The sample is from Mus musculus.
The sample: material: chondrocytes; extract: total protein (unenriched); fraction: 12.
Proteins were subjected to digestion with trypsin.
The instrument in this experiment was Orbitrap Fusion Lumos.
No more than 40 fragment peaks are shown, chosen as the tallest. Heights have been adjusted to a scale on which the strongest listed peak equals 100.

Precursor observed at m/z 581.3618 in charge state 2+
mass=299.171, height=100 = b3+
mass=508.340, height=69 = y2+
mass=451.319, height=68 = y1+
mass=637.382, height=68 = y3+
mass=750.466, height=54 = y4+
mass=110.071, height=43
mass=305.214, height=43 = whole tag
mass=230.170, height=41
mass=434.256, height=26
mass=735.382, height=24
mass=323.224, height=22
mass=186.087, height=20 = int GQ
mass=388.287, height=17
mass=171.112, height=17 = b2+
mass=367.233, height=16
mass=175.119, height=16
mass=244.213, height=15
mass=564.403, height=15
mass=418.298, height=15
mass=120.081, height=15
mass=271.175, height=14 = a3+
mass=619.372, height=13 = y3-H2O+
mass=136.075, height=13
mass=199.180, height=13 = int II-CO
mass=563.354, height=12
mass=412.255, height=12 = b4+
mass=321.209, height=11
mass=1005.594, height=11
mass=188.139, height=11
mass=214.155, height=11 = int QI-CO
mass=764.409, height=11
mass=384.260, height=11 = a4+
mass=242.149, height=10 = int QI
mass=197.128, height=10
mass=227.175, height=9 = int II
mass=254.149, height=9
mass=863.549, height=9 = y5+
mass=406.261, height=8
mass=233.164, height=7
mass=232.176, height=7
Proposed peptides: {"LGQIIEGK(+304.21)": "very strong, 99%"}
Modified residues: a TMTpro tag on K8
Elemental formula: C46[13C]7H93N11[15N]2O15
Theoretical neutral mass: 1160.7090 Da
Bond coverage: 6 of 7
Taxon: Mus musculus
Neutral mass: 1160.709 Da